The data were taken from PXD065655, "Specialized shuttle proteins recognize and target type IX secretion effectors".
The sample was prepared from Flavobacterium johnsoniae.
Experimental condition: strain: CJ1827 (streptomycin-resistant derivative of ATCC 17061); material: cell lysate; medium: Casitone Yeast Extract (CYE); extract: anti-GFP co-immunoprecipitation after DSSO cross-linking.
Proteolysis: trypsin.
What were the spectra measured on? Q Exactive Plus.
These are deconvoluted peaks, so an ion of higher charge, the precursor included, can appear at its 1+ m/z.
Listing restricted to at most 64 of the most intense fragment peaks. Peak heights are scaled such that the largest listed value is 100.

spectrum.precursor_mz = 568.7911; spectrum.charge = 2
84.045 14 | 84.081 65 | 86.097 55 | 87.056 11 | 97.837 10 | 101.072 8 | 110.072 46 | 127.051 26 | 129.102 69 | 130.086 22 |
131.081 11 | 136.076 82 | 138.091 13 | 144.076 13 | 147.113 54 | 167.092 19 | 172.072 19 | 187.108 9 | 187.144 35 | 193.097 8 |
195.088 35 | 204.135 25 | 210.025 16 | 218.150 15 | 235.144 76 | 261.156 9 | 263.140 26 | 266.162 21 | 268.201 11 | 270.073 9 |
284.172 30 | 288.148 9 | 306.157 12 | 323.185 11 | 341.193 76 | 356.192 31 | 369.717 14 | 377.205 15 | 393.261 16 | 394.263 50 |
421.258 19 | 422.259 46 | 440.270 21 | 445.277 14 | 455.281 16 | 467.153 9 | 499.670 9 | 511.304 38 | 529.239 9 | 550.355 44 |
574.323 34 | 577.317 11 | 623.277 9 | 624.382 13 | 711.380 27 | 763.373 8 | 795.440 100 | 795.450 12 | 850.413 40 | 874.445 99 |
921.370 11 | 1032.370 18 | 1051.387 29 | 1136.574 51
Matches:
  YVYHEVQAK	very strong
Chemical formula: C53H77N13O15
Calculated monoisotopic mass: 1135.5662 Da
Error: +1.3 ppm
Measured neutral mass: 1135.568 Da
Residues the ladder does not order: Y1-V2, V6-Q7
Peaks accounted for:
| m/z | ion |
|---|---|
| 874.445 | y7 |
| 136.076 | immonium Y |
| 235.144 | a2 |
| 129.102 | y1-H2O |
| 84.081 | immonium K-NH3 |
| 147.113 | y1 |
| 1136.574 | parent |
| 110.072 | immonium H |
| 574.323 | y5 |
| 356.192 | y6^2 |
| 711.380 | y6 |
| 263.140 | b2 |
| 130.086 | y1-NH3 |
| 218.150 | y2 |
| 84.045 | immonium E-H2O |
| 445.277 | y4 |
| 529.239 | int. VYHE |
| 101.072 | immonium Q |